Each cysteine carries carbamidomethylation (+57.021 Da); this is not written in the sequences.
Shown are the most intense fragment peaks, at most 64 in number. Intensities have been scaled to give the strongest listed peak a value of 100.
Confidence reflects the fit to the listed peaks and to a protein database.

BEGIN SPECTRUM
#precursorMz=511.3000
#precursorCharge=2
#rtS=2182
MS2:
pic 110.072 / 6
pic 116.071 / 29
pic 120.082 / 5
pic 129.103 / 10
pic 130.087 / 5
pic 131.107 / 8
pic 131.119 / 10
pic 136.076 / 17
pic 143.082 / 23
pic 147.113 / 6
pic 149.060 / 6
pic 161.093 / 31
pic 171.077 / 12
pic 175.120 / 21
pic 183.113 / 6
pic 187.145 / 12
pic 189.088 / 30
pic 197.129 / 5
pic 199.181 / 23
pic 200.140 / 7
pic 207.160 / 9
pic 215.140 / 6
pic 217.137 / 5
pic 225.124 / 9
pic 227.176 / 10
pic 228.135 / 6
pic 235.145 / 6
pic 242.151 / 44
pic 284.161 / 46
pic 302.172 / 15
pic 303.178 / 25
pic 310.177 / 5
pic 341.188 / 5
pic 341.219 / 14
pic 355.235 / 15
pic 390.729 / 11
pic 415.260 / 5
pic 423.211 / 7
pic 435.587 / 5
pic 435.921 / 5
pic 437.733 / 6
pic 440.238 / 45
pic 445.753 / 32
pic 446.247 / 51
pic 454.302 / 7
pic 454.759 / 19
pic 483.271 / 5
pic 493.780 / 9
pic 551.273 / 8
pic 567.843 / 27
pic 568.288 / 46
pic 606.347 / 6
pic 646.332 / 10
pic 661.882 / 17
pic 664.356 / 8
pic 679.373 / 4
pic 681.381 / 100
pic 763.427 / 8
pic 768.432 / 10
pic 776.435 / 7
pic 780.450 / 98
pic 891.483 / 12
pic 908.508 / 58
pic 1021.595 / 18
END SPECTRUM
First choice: LQVLQHQR - very strong, 99%
Modified residues: none
Molecular formula: C44H76N16O12
Precursor error: +2.5 ppm
Bonds covered: 7 of 7
Protein's organism: Homo sapiens
Residues whose order the peaks leave open: none
Ions assigned:
110.07,imm. H
175.12,y_1
200.14,int QV-CO
225.12,b_2-NH3
228.14,int QV
242.15,b_2
303.18,y_2
341.22,b_3
390.73,y_6++
423.21,y_3-NH3
440.24,y_3
446.25,y_7-NH3++
454.30,b_4
454.76,y_7++
551.27,y_4-NH3
664.36,y_5-NH3
681.38,y_5
763.43,y_6-NH3
780.45,y_6
891.48,y_7-NH3
908.51,y_7
1021.60,precursor

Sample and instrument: Sample from Homo sapiens. Fragmentation = HCD.